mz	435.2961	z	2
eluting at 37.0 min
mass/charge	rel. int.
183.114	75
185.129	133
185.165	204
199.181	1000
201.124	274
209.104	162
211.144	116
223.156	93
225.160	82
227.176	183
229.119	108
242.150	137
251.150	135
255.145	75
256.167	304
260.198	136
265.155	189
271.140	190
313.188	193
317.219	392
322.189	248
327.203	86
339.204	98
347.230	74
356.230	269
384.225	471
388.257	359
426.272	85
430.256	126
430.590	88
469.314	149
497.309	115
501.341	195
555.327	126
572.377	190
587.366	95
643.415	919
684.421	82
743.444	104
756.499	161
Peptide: IIAALAGIK
Reliability: 0.99
Not ruled out: nothing close
Elemental formula: C41H76N10O10
Bonds covered: 7 of 8
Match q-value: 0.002
Measured neutral mass: 868.578 Da
Cleavage: one end was not made by the enzyme
Order not shown by the fragments: I8-K9
Peak annotations: 185.129 = IA internal, 199.181 = a2, 227.176 = b2, 242.150 = LAG internal, 256.167 = IAA internal, 260.198 = y2, 313.188 = ALAG internal, 317.219 = y3, 327.203 = AALA internal, 388.257 = y4, 501.341 = y5, 572.377 = y6, 643.415 = y7, 756.499 = y8

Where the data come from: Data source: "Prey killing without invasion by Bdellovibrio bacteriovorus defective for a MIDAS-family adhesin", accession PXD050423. Proteomics of empty E. coli prey bdelloplasts left after predation by a Bdellovibrio bacteriovorus mutant lacking the MIDAS adhesin gene bd0875. The aim was to show that predator proteins secreted during failed invasion remain in the dead prey. A single enriched sample was analysed. Conditions of this sample: organism: Escherichia coli prey with Bdellovibrio bacteriovorus predator; strain: B. bacteriovorus HD100 Δbd0875 on E. coli S17-1; material: empty bdelloplasts enriched by Percoll gradient; genotype: predator deletion of bd0875 (MIDAS adhesin). Proteins were cut into peptides with trypsin. Acquired on Q Exactive with HCD.